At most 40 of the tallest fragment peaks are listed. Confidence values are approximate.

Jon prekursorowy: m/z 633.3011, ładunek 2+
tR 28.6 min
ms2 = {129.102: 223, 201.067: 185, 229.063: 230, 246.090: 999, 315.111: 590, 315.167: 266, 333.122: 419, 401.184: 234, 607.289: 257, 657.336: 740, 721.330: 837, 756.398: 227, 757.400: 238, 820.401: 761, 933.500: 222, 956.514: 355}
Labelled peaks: b2 = 246.090, y6 = 721.330, y7 = 820.401, y6-CH4SO = 657.336, b3-H2O = 315.111, b3 = 333.122, y9-CH4SO = 956.514, internal-NSL = 315.167, y5 = 607.289, b2-NH3 = 229.063, y7-CH4SO = 756.398, y1-H2O = 129.102, y8 = 933.500
Candidates:
1) MNSLVNNQAM[+15.9949]K, probability 99%
Share of listed intensity explained: 90%
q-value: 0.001
Measured neutral mass: 1264.588 Da
Stretches of unproven order: M1-N2, N7-K11

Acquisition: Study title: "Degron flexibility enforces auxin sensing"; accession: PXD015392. Species sampled: Arabidopsis thaliana. Digestion protease: trypsin. Run on Q Exactive Plus.